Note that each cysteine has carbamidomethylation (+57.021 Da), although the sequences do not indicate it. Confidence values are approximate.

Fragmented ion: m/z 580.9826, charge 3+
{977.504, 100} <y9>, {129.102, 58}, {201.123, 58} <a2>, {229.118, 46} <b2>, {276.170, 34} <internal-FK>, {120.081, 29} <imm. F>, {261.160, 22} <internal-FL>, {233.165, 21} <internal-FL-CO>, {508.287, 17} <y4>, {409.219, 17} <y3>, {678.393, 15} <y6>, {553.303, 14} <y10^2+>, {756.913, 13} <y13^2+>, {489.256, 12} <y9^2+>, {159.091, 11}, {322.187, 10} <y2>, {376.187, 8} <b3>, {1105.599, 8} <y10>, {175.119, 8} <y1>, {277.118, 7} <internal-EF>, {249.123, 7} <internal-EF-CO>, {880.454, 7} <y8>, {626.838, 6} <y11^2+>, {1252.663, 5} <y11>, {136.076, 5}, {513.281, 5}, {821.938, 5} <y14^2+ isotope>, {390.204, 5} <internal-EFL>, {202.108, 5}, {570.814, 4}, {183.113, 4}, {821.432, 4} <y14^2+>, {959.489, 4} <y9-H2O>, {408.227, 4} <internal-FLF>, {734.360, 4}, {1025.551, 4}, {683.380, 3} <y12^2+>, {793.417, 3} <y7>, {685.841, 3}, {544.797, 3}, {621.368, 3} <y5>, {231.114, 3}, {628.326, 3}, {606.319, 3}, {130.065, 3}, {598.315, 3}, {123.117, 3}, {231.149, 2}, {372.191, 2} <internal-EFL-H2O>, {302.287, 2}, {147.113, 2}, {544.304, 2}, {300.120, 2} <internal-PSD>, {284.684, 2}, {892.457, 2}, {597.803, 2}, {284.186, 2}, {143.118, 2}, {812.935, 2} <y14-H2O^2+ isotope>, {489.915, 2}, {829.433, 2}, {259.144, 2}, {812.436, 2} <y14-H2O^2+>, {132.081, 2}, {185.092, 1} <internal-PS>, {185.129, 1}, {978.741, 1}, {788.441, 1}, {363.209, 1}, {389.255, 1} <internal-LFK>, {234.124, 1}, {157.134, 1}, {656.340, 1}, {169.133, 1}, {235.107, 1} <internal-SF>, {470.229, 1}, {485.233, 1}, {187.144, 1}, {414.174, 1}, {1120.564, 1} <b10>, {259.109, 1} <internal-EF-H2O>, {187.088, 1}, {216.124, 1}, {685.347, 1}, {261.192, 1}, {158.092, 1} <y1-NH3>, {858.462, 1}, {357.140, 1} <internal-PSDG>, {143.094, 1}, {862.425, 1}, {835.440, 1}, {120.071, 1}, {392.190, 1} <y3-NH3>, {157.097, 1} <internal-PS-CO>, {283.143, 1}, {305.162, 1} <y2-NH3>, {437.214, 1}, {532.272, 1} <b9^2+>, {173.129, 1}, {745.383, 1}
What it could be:
#1 VEFLFKPSDGLVSFR: almost certain, 99%
Modifications: none | Intensity explained: 74% | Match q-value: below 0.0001 | From protein: Uncharacterized protein (Esi_0079_0022, D7G6Q8) | Protein positions: 164-178 | Protein's organism: Ectocarpus siliculosus | Observed mass: 1739.926 Da

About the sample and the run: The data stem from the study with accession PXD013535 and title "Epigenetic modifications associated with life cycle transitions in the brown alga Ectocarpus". The sample was prepared from Ectocarpus siliculosus. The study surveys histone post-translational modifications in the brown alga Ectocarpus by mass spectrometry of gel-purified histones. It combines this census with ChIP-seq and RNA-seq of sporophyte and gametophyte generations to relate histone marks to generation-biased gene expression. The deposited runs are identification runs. The sample: strain: Ec32; material: histones from isolated nuclei; extract: acid-extracted histones, SDS-PAGE gel band, protease digest. Protease for the digest: trypsin. The fragmentation method was HCD, and the measurements were made on Q Exactive HF-X.